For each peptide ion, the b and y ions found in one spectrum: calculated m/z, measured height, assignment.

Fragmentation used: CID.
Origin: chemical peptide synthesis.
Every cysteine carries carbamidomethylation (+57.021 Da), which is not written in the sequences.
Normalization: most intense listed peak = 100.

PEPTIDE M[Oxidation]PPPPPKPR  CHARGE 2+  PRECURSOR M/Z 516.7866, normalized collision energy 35
245.095 3 b(2)
272.172 3 y(2)
297.690 10 y(5)^2
342.148 2 b(3)
346.216 7 y(6)^2
394.742 100 y(7)^2
439.201 1 b(4)
443.269 2 y(8)^2
497.319 2 y(4)
594.372 7 y(5)
691.425 7 y(6)
788.478 23 y(7)

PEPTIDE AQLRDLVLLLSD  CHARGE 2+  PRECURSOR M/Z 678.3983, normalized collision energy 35
221.077 5 y(2)
334.161 15 y(3)
447.245 9 y(4)
455.279 6 b(8)^2
469.288 3 b(4)
511.821 76 b(9)^2
560.329 19 y(5)
568.364 100 b(10)^2
578.850 1 y(10)^2
584.315 2 b(5)
611.880 59 b(11)^2
642.880 2 y(11)^2
659.397 3 y(6)
697.399 4 b(6)
796.468 26 b(7)
909.552 34 b(8)
1022.636 67 b(9)
1135.720 12 b(10)
1156.694 1 y(10)

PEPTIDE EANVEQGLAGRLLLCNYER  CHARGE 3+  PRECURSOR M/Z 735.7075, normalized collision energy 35
315.130 2 b(3)
371.153 2 y(5)^2
414.198 3 b(4)
427.695 4 y(6)^2
467.225 2 y(3)
484.237 2 y(7)^2
543.241 2 b(5)
563.286 3 b(11)^2
581.268 7 y(4)
618.830 5 y(9)^2
619.828 7 b(12)^2
647.340 29 y(10)^2
671.299 2 b(6)
676.370 10 b(13)^2
682.859 37 y(11)^2
741.298 12 y(5)
767.912 39 y(13)^2
831.941 40 y(14)^2
841.405 2 b(8)
854.383 32 y(6)
869.949 1 b(16)^2
896.462 100 y(15)^2
912.442 3 b(9)
945.996 16 y(16)^2
967.467 8 y(7)
969.464 1 b(10)
1003.018 19 y(17)^2
1016.002 1 b(18)^2
1080.551 3 y(8)

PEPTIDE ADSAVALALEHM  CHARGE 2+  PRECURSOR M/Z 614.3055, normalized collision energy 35
274.103 3 b(3)
287.117 17 y(2)
345.140 7 b(4)
357.186 3 y(6)^2
416.160 31 y(3)
442.239 7 y(8)^2
444.209 31 b(5)
477.758 7 y(9)^2
515.246 45 b(6)
521.273 14 y(10)^2
529.244 100 y(4)
539.780 90 b(11)^2
578.787 34 y(11)^2
600.281 83 y(5)
628.330 38 b(7)
699.367 66 b(8)
713.365 48 y(6)
784.402 86 y(7)
812.451 38 b(9)
883.471 24 y(8)
941.494 21 b(10)
954.508 7 y(9)
1041.540 7 y(10)
1078.553 21 b(11)

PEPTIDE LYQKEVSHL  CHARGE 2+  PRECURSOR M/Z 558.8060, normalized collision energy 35
269.161 8 y(2)
277.155 14 b(2)
356.193 18 y(3)
356.703 3 y(6)^2
405.213 10 b(3)
420.732 11 y(7)^2
455.261 11 y(4)
493.259 46 b(8)^2
502.264 100 y(8)^2
533.308 3 b(4)
584.304 18 y(5)
662.351 7 b(5)
712.399 34 y(6)
761.419 14 b(6)
840.457 26 y(7)
848.451 11 b(7)
985.510 2 b(8)
1003.521 3 y(8)

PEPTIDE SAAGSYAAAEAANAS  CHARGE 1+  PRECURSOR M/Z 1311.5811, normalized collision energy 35
633.284 2 y(7)
679.305 2 b(8)
704.321 2 y(8)
750.342 3 b(9)
775.358 2 y(9)
879.384 8 b(10)
950.421 11 b(11)
1021.458 14 b(12)
1082.475 4 y(12)
1135.501 16 b(13)
1153.512 4 y(13)
1206.539 100 b(14)

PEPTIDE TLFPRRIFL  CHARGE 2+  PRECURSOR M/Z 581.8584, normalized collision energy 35
215.139 26 b(2)
279.170 20 y(2)
352.732 3 y(5)^2
362.207 6 b(3)
386.235 36 b(6)^2
401.258 18 y(6)^2
442.777 16 b(7)^2
459.260 3 b(4)
474.793 30 y(7)^2
516.311 100 b(8)^2
531.335 12 y(8)^2
548.355 15 y(4)
615.361 8 b(5)
704.457 2 y(5)
771.462 3 b(6)
801.509 11 y(6)
884.547 3 b(7)
948.578 5 y(7)
1031.615 6 b(8)

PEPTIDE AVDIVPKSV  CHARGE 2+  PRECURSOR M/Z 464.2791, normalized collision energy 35
171.113 27 b(2)
205.118 4 y(2)
286.140 25 b(3)
333.213 2 y(3)
362.224 2 b(7)^2
379.226 8 y(7)^2
399.224 46 b(4)
405.740 62 b(8)^2
428.761 2 y(8)^2
430.266 99 y(4)
498.292 73 b(5)
529.334 62 y(5)
642.419 22 y(6)
723.440 4 b(7)
757.445 100 y(7)
810.472 8 b(8)

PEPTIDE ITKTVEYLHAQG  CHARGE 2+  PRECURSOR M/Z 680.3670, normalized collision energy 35
204.098 2 y(2)
215.139 2 b(2)
275.135 7 y(3)
336.700 2 b(6)^2
343.234 11 b(3)
344.674 3 y(6)^2
409.196 2 y(7)^2
412.194 33 y(4)
444.282 19 b(4)
458.730 5 y(8)^2
509.254 33 y(9)^2
525.278 35 y(5)
543.350 30 b(5)
573.301 68 y(10)^2
578.822 16 b(10)^2
623.825 48 y(11)^2
642.851 100 b(11)^2
672.393 43 b(6)
688.341 28 y(6)
817.384 56 y(7)
835.456 20 b(7)
916.452 49 y(8)
948.540 35 b(8)
1017.500 88 y(9)
1085.599 27 b(9)
1145.595 12 y(10)
1156.636 21 b(10)

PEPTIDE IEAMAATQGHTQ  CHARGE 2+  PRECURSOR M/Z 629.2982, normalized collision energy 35
243.134 27 b(2)
248.124 6 y(2)
314.171 39 b(3)
385.183 30 y(3)
407.196 4 y(8)^2
442.204 55 y(4)
445.212 16 b(4)
472.716 3 y(9)^2
505.740 2 b(10)^2
508.235 26 y(10)^2
516.249 31 b(5)
556.264 18 b(11)^2
570.263 31 y(5)
572.756 11 y(11)^2
587.286 47 b(6)
671.311 100 y(6)
688.333 11 b(7)
742.348 96 y(7)
813.385 82 y(8)
816.392 38 b(8)
873.413 17 b(9)
944.425 34 y(9)
1010.472 15 b(10)
1015.463 73 y(10)
1111.520 17 b(11)
1144.505 2 y(11)

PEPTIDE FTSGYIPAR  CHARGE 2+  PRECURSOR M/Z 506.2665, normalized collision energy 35
175.119 12 y(1)
249.123 36 b(2)
336.155 1 b(3)
343.209 42 y(3)
382.208 7 y(7)^2
393.177 5 b(4)
432.732 2 y(8)^2
456.293 35 y(4)
556.240 13 b(5)
619.356 13 y(5)
669.324 16 b(6)
676.378 16 y(6)
763.410 100 y(7)
766.377 1 b(7)
837.414 6 b(8)
864.457 3 y(8)

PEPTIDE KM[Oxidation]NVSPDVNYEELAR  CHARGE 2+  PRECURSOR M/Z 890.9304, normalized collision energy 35
359.240 5 y(3)
488.283 8 y(4)
489.249 8 b(4)
576.281 8 b(5)
617.325 5 y(5)
780.389 5 y(6)
788.361 13 b(7)
826.883 5 y(14)^2
894.432 3 y(7)
993.500 33 y(8)
1108.527 8 y(9)
1205.580 100 y(10)
1292.612 85 y(11)
1293.578 69 b(11)
1391.680 10 y(12)
1505.723 15 y(13)
1652.758 3 y(14)